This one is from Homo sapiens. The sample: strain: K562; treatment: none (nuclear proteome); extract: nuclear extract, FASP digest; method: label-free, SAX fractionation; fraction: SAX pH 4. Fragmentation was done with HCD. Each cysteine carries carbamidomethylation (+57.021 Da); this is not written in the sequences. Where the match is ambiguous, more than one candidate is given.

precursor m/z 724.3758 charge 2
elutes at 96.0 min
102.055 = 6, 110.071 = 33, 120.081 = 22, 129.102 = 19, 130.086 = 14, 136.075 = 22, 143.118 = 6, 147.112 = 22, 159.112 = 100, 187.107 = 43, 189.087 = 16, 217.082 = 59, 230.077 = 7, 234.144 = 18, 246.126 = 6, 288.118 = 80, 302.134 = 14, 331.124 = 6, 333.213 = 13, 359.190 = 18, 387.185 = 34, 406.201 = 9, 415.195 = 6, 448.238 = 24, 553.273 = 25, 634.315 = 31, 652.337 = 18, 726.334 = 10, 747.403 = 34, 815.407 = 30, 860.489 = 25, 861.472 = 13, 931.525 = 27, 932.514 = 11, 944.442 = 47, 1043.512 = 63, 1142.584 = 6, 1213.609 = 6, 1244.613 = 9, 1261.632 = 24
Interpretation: SVDNTAIIWDVSK
How sure: firm
Modifications: none
Formula: C64H102N16O22
Theoretical neutral mass: 1446.7355 Da
Backbone bonds with an ion: 10 of 12
Protein match: Chromatin assembly factor 1 subunit B (CHAF1B, Q13112)
Residues: 148-160
Stretches of unproven order: S1-V2, N4-T5
Identified fragments: 129.102 y1-H2O, 130.086 y1-NH3, 147.112 y1, 159.112 a2, 187.107 b2, 230.077 DN internal, 234.144 y2, 302.134 b3, 331.124 DNT internal, 333.213 y3, 415.195 IWD internal, 448.238 y4, 634.315 y5, 747.403 y6, 860.489 y7, 931.525 y8, 1244.613 y11-NH3, 1261.632 y11